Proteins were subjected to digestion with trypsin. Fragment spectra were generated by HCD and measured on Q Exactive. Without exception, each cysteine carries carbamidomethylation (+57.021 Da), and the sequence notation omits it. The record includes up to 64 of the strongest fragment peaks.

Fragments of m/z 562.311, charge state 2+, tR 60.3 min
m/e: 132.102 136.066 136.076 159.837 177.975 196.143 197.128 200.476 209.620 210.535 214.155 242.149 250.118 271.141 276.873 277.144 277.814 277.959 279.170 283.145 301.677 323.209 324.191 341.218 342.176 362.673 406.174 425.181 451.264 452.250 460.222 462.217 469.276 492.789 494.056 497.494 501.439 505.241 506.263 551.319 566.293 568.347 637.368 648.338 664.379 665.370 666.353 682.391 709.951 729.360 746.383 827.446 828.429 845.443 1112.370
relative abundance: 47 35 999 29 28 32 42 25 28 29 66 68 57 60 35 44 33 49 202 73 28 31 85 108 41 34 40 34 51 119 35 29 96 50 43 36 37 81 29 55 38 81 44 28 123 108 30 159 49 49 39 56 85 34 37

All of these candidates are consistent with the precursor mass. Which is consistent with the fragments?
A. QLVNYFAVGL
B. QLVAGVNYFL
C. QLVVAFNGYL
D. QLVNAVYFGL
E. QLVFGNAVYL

Candidate B, QLVAGVNYFL.

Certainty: 99%
Ions assigned: 132.102 = y1; 136.076 = immonium Y; 214.155 = a2; 242.149 = b2; 271.141 = int(GVN); 279.170 = y2; 323.209 = b3-18; 324.191 = b3-17; 341.218 = b3; 342.176 = int(AGVN); 425.181 = int(NYF); 451.264 = b5-18; 452.250 = b5-17; 469.276 = b5; 551.319 = b6-17; 568.347 = b6; 664.379 = b7-18; 682.391 = b7; 827.446 = b8-18; 828.429 = b8-17; 845.443 = b8